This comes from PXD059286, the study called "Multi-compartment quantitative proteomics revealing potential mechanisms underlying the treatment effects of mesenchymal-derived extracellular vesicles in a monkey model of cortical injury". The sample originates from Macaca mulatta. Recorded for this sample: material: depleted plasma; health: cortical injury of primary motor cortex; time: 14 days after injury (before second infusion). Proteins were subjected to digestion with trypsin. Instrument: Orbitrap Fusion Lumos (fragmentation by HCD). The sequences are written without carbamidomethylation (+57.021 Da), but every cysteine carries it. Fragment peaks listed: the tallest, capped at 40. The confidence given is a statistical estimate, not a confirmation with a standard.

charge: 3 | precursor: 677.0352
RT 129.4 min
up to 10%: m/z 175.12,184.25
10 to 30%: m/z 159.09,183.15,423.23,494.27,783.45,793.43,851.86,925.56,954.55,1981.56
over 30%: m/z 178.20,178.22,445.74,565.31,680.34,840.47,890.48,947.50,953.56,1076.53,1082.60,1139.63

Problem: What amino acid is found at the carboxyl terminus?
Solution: Residue: arginine (R).

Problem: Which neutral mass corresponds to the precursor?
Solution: 2028.084 Da, obtained as 3 × (m/z − 1.00728).

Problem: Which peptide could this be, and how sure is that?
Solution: LIRDVWGIEGPIDAAFTR, probability 99%

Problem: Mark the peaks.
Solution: {"imm. W": 159.09, "y1": 175.12, "y3": 423.23, "y8++": 445.74, "y4": 494.27, "y5": 565.31, "y6": 680.34, "b6": 783.45, "y7": 793.43, "b7": 840.47, "y8": 890.48, "a8": 925.56, "y9": 947.50, "b8": 953.56, "y10": 1076.53, "b9": 1082.60, "b10": 1139.63}